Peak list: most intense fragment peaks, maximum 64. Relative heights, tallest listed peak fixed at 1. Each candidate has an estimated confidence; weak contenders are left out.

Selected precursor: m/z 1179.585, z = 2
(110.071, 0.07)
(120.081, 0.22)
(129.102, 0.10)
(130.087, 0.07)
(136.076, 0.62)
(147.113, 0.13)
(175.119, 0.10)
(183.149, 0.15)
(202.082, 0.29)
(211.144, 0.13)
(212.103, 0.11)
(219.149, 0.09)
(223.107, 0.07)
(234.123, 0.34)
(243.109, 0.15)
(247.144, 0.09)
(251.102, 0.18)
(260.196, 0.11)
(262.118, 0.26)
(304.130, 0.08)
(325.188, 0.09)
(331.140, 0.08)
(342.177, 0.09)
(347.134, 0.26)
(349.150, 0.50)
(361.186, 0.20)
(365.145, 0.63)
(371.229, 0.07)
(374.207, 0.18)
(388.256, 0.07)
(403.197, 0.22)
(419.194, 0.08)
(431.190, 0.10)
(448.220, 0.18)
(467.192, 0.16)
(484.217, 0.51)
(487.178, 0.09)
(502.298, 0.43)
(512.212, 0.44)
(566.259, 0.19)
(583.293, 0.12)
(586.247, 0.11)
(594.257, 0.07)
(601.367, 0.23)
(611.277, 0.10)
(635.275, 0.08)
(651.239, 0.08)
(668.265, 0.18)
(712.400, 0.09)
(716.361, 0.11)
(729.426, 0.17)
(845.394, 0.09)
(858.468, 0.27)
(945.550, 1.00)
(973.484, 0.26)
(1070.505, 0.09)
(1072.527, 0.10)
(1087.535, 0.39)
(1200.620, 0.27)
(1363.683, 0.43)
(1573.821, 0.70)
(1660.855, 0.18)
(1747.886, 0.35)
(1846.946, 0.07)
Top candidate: YSNFVSSPIYLNDEQVNQIK
Certainty: 0.99
PTMs: none; Explained intensity: 78%; Backbone bonds with an ion: 17 of 19; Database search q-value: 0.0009
Peaks accounted for: F immonium 120.081, y1-H2O 129.102, y1-NH3 130.087, Y immonium 136.076, y1 147.113, internal PI-CO 183.149, internal SN 202.082, internal PI 211.144, internal FV-CO 219.149, a2 223.107, internal NF-CO 234.123, internal NQ 243.109, internal FV 247.144, b2 251.102, y2 260.196, internal NF 262.118, internal SNF-H2O 331.140, internal QVN 342.177, b3-H2O 347.134, internal SNF 349.150, internal NFV 361.186, b3 365.145, y3-NH3 371.229, internal PIY 374.207, y3 388.256, internal SNFV 448.220, a4 484.217, internal NDEQ 487.178, y4 502.298, b4 512.212, b5-NH3 594.257, y5 601.367, b5 611.277, y6-NH3 712.400, internal PIYLND 716.361, y6 729.426, y7 858.468, y8 973.484, y9-NH3 1070.505, y9 1087.535, y10 1200.620, y11 1363.683, y13 1573.821, y14 1660.855, y15 1747.886, y16 1846.946

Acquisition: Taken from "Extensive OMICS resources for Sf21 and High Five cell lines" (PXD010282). The study covers Spodoptera frugiperda and Trichoplusia ni. Enzyme: trypsin. The software merged each recognised isotope cluster into one peak at charge 1.